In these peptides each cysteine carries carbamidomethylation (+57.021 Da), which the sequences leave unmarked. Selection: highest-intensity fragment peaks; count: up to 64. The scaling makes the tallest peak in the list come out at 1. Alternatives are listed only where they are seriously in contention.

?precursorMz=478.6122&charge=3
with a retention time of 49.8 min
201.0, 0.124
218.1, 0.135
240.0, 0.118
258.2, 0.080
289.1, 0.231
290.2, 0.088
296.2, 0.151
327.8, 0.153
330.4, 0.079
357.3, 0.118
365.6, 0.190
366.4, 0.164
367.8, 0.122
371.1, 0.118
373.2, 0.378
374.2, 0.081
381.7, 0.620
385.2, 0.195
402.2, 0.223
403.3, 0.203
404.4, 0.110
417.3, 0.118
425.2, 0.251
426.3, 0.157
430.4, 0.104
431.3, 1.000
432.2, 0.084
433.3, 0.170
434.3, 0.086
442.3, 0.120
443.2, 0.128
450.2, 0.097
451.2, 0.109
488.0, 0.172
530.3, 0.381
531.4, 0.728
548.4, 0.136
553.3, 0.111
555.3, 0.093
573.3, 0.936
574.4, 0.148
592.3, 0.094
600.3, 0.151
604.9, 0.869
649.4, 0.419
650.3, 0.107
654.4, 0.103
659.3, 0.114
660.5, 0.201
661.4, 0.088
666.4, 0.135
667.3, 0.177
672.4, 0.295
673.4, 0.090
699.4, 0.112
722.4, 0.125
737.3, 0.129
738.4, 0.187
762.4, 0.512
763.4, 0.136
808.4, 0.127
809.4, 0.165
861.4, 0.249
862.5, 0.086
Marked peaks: y2-H2O = 258.2, y3 = 373.2, y3 M+1 = 374.2, b7++ = 381.7, b8++ = 431.3, y4-H2O = 442.3, y4-NH3 = 443.2, b9++ = 488.0, b10++ = 531.4, y5 = 573.3, y5 M+1 = 574.4, b5 = 592.3, b6 = 649.4, b6 M+1 = 650.3, y6 = 672.4, y6 M+1 = 673.4, b7 = 762.4, b7 M+1 = 763.4, b8 = 861.4, b8 M+1 = 862.5
Proposed peptide: HNVLQGLVLSPTR, 99%
Modifications: none; Theoretical neutral mass: 1432.8150 Da; Share of listed intensity explained: 47%; Bonds covered: 6 of 12; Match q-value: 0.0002; Precursor neutral mass: 1432.815 Da

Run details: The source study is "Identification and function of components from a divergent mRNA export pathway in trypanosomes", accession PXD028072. The sample comes from Trypanosoma cruzi Dm28c. The sample: strain: Dm28c; genotype: wild type. The proteins were cleaved with trypsin. The data come from LTQ Orbitrap XL ETD. Low-resolution MS/MS; allow 0.5 m/z on fragment masses.